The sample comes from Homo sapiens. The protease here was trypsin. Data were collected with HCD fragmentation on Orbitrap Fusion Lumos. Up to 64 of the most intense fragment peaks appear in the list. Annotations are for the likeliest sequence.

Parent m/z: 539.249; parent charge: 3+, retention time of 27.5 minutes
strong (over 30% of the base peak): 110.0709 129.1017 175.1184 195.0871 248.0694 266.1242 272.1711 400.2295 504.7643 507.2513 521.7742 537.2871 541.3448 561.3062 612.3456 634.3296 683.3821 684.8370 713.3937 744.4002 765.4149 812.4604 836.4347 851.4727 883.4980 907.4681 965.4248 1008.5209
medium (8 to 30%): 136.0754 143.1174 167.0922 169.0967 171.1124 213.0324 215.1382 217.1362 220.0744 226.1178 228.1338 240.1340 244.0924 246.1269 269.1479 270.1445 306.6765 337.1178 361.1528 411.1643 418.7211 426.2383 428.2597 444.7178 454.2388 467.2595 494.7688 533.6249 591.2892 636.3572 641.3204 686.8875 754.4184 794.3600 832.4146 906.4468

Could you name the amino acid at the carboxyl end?
Arginine, symbol R.

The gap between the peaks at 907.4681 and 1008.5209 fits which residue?
Here the gap is 101.0528, a match for threonine (T) with its residue mass of 101.0477.

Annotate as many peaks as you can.
immonium H	110.07
y1	175.12
a2	220.07
int PAG	226.12
b2	248.07
y5(2+)	269.15
int SC(cam)L	361.15
y4	400.23
y8(2+)	418.72
y9(2+)	454.24
y10(2+)	504.76
y5	537.29
y11(2+)	561.31
y6	636.36
y12(2+)	641.32
y13(2+)	684.84
y8	836.43
y9	907.47
y10	1008.52

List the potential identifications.
SC(cam)SC(cam)LTAAEVHPAGR
Match confidence: 99%